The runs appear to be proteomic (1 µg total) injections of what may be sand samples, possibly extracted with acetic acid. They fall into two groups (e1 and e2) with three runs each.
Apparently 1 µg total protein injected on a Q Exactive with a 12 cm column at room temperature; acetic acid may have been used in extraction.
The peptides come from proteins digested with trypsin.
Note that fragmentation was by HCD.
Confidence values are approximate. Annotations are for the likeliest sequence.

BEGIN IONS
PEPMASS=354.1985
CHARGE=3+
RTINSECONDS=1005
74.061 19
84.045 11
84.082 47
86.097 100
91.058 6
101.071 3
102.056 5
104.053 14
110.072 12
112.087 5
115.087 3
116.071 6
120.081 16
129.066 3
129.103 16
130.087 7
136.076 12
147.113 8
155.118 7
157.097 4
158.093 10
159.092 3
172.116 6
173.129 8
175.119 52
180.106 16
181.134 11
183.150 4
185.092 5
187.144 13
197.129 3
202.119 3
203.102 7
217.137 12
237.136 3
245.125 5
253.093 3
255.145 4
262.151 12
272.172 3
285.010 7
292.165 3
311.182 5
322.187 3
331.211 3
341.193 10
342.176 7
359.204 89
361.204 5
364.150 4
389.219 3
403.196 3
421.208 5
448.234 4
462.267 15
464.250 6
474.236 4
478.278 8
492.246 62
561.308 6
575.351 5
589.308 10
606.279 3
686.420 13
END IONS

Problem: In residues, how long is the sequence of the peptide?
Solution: A total of 9 residues.

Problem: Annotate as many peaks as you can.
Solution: y1 +R (175.119), y2 +S (262.151), y3 +P (359.204), y3(2+) (180.106), b2 +KY (292.165), b3 +E (421.208), b4 +A (492.246), y1-17 (158.093), y2-17 (245.125), y3-18 (341.193), y3-17 (342.176), b3-18 (403.196), b4-18 (474.236), a4 (464.250), int(PS-28) (157.097), int(PS) (185.092), int(YEA) (364.150), immonium E-18 (84.045), immonium K-17 (84.082), immonium L/I (86.097), immonium E (102.056), immonium R-17 (112.087), immonium Y (136.076)

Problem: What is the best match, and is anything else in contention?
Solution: KYEAPIPSR, 0.99

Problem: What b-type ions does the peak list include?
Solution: b2, b3 and b4.

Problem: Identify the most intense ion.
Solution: m/z 86.097 is labelled immonium L/I, which refers to the immonium ion of leucine or isoleucine.

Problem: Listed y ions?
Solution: y1, y2 and y3.